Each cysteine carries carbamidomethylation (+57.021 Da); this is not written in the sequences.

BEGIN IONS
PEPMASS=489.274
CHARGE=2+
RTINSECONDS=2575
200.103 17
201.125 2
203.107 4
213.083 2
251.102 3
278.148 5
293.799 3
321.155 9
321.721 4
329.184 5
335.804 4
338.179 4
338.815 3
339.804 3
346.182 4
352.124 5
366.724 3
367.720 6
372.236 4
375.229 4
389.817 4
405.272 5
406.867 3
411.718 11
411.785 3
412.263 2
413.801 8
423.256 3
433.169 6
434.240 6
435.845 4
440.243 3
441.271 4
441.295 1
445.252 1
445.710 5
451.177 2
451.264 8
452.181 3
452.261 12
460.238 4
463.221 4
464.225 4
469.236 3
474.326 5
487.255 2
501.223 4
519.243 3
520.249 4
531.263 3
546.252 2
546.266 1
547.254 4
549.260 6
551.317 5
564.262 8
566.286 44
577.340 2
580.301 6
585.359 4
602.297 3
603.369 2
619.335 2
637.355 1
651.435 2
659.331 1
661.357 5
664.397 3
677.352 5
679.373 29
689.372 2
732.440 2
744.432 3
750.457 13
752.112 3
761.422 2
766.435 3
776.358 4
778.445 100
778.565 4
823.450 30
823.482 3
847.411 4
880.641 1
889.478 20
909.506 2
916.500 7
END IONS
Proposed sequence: AQVLDLYR
Assignment confidence: 0.99
Other possibilities: nothing close
Modifications: none; Formula: C44H72N12O13; Monoisotopic mass: 976.5342 Da; Cleavages seen: 5 of 7; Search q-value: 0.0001; Protein's organism: Bos taurus; Order not fixed by the main ion series: A1-Q2, Y7-R8
Assigned peaks:
b2 200.10
y2-NH3 321.16
y2 338.18
b4 412.26
y3-NH3 434.24
int. VLDL 441.27
y3 451.26
y4-NH3 549.26
y4 566.29
y5-H2O 661.36
y5 679.37
y6-NH3 761.42
y6 778.45
y7-NH3 889.48

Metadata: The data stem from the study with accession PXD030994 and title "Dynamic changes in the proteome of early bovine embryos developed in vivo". The sample under study is from Bos taurus. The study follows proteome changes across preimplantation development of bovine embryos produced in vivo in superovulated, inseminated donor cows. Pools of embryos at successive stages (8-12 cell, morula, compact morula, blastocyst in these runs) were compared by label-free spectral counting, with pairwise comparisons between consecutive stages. Recorded for this sample: strain: Holstein (donor dams); material: pooled embryos; setting: developed in vivo; time: blastocyst. Proteolysis was carried out with trypsin. What were the spectra measured on? timsTOF Pro.